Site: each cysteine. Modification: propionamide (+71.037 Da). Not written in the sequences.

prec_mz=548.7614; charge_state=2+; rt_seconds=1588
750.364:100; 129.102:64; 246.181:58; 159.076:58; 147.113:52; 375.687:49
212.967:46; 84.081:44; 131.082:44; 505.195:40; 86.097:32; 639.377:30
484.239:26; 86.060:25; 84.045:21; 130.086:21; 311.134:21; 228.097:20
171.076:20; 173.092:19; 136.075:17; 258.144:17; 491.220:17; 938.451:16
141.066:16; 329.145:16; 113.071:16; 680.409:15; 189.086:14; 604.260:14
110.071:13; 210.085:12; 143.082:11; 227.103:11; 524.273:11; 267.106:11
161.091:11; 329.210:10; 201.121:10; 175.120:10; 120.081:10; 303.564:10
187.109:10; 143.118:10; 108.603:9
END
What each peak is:
  147.113 y(1) +K
  246.181 y(2) +V
  524.273 y(4) +YD
  750.364 y(6) +PE
  375.687 y(6)++
  938.451 y(8) +ST
  159.076 b(2) +GT
  129.102 y(1)-H2O
  130.086 y(1)-NH3
  141.066 b(2)-H2O
  228.097 b(3)-H2O
  329.145 b(4)-H2O
  131.082 a(2)
  161.091 TS-CO internal
  171.076 TS-H2O internal
  189.086 TS internal
  227.103 PE internal
  505.195 PEYD internal
  604.260 PEYDV internal
  84.045 E-H2O immonium
  84.081 K-NH3 immonium
  136.075 Y immonium
Peptide: GTSTPEYDVK [0.99]
PTMs: none | Intensity explained: 65% | Cleavages seen: 5 of 9 | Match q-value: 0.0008 | Source protein: Calpain-5 (CAPN5, F1MQD1) | Species: Bos taurus | Observed mass: 1095.508 Da

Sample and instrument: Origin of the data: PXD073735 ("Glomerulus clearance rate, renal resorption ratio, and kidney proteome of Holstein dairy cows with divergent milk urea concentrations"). The biological source of the sample is Bos taurus. Proteins were cut into peptides with trypsin. MS/MS acquired on Q Exactive HF.